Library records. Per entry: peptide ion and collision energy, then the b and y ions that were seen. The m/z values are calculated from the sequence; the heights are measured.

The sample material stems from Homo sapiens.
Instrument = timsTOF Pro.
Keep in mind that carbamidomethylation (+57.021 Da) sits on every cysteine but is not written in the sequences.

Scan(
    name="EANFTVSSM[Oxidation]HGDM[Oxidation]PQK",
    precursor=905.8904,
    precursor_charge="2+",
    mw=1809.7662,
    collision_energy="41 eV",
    mz=[275.171, 315.130, 372.224, 462.198, 519.260, 563.246, 634.286, 662.314, 691.308, 749.346, 828.367, 975.402, 1062.434, 1149.466, 1248.535, 1349.582, 1439.557],
    intensity=[569, 400, 659, 589, 999, 300, 270, 420, 579, 529, 110, 260, 110, 200, 509, 400, 280],
    label=["y(2)+", "b(3)+", "y(3)+", "b(4)+", "y(4)+", "b(5)+", "y(5)+", "b(6)+", "y(6)+", "b(7)+", "y(7)+", "y(8)+", "y(9)+", "y(10)+", "y(11)+", "y(12)+", "b(13)+"]
)

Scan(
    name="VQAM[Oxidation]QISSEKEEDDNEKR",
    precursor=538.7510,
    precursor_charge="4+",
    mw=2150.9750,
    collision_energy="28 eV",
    mz=[228.134, 273.653, 299.171, 303.214, 432.257, 446.207, 517.723, 546.299, 574.265, 581.770, 646.292, 661.326, 689.808, 733.324, 776.353, 789.866, 853.895, 905.396, 962.931, 1034.438, 1291.576],
    intensity=[369, 388, 242, 233, 470, 204, 475, 999, 126, 534, 315, 349, 223, 897, 519, 393, 199, 136, 281, 175, 53],
    label=["b(2)+", "y(4)++", "b(3)+", "y(2)+", "y(3)+", "b(4)+", "y(8)++", "y(4)+", "b(5)+", "y(9)++", "y(10)++", "y(5)+", "y(11)++", "y(12)++", "y(6)+", "y(13)++", "y(14)++", "y(7)+", "y(16)++", "y(8)+", "y(10)+"]
)

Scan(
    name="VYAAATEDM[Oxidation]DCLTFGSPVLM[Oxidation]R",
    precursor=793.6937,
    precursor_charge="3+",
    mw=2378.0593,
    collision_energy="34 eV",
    mz=[263.139, 316.183, 322.154, 334.176, 359.699, 405.213, 435.238, 461.744, 476.250, 512.268, 534.307, 577.298, 631.360, 648.826, 706.339, 706.341, 718.392, 775.413, 779.857, 821.368, 922.482, 987.934, 1023.452, 1023.529, 1058.971, 1083.430, 1136.613, 1140.503, 1243.461, 1356.545, 1411.671, 1457.592],
    intensity=[158, 441, 135, 211, 117, 208, 221, 296, 183, 164, 32, 230, 999, 211, 135, 214, 246, 952, 107, 217, 302, 120, 274, 135, 135, 32, 72, 158, 117, 161, 41, 38],
    label=["b(2)+", "y(5)++", "y(2)+", "b(3)+", "y(6)++", "b(4)+", "y(3)+", "y(8)++", "b(5)+", "y(9)++", "y(4)+", "b(6)+", "y(5)+", "y(11)++", "y(12)++", "b(7)+", "y(6)+", "y(7)+", "y(13)++", "b(8)+", "y(8)+", "y(17)++", "y(18)++", "y(9)+", "y(19)++", "b(10)+", "y(10)+", "y(20)++", "b(11)+", "b(12)+", "y(12)+", "b(13)+"]
)

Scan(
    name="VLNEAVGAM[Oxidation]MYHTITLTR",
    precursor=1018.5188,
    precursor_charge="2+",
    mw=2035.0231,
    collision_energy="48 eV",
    mz=[213.160, 327.203, 389.251, 490.298, 527.282, 626.351, 683.372, 704.430, 754.409, 841.489, 1004.552, 1135.593, 1410.687],
    intensity=[319, 833, 319, 860, 846, 139, 500, 666, 305, 361, 597, 999, 500],
    label=["b(2)+", "b(3)+", "y(3)+", "y(4)+", "b(5)+", "b(6)+", "b(7)+", "y(6)+", "b(8)+", "y(7)+", "y(8)+", "y(9)+", "y(12)+"]
)

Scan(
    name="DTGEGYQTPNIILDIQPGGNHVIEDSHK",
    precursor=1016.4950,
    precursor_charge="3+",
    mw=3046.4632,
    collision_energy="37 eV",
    mz=[371.204, 403.146, 460.167, 486.231, 568.278, 615.273, 623.231, 645.315, 709.345, 728.357, 751.289, 823.400, 852.337, 879.942, 936.484, 964.485, 993.026, 1063.433, 1098.574, 1149.098, 1213.127, 1289.601, 1289.623, 1294.659, 1323.170, 1339.141, 1387.691, 1416.202],
    intensity=[365, 523, 698, 452, 539, 491, 468, 872, 571, 166, 460, 642, 666, 389, 452, 396, 579, 602, 602, 206, 999, 341, 79, 198, 500, 428, 87, 412],
    label=["y(3)+", "b(4)+", "b(5)+", "y(4)+", "y(10)++", "y(5)+", "b(6)+", "y(12)++", "y(13)++", "y(6)+", "b(7)+", "y(15)++", "b(8)+", "y(16)++", "y(17)++", "y(8)+", "y(18)++", "b(10)+", "y(20)++", "y(21)++", "y(22)++", "b(12)+", "y(12)+", "y(23)++", "y(24)++", "b(25)++", "y(25)++", "y(26)++"]
)

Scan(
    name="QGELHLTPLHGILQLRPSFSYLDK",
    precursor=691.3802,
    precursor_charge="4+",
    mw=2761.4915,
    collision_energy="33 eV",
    mz=[262.140, 315.130, 375.224, 386.697, 495.274, 538.287, 563.804, 565.273, 592.315, 625.319, 677.362, 678.357, 705.399, 733.904, 779.405, 818.956, 876.457, 887.486, 956.472, 989.541, 992.554, 1043.078, 1099.620, 1225.658],
    intensity=[252, 314, 644, 309, 113, 381, 139, 185, 999, 263, 582, 216, 268, 433, 309, 160, 463, 510, 190, 211, 247, 371, 190, 67],
    label=["y(2)+", "b(3)+", "y(3)+", "y(6)++", "b(9)++", "y(4)+", "b(10)++", "b(5)+", "b(11)++", "y(5)+", "y(11)++", "b(6)+", "b(13)++", "y(12)++", "b(7)+", "y(14)++", "b(8)+", "y(15)++", "y(8)+", "b(9)+", "y(17)++", "y(18)++", "y(19)++", "y(10)+"]
)

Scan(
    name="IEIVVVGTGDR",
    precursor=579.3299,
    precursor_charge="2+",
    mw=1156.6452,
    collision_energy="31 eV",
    mz=[243.134, 356.218, 448.215, 455.286, 505.237, 554.355, 604.305, 653.423, 703.373, 802.442, 915.526, 1044.568],
    intensity=[555, 511, 400, 259, 999, 185, 740, 222, 770, 740, 252, 518],
    label=["b(2)+", "b(3)+", "y(4)+", "b(4)+", "y(5)+", "b(5)+", "y(6)+", "b(6)+", "y(7)+", "y(8)+", "y(9)+", "y(10)+"]
)

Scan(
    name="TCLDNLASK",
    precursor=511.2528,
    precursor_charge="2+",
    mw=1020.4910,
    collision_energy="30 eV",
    mz=[234.145, 262.086, 305.182, 418.266, 532.309, 647.336, 717.324, 760.420, 788.361, 875.393, 920.451],
    intensity=[735, 448, 689, 643, 425, 999, 425, 689, 494, 241, 436],
    label=["y(2)+", "b(2)+", "y(3)+", "y(4)+", "y(5)+", "y(6)+", "b(6)+", "y(7)+", "b(7)+", "b(8)+", "y(8)+"]
)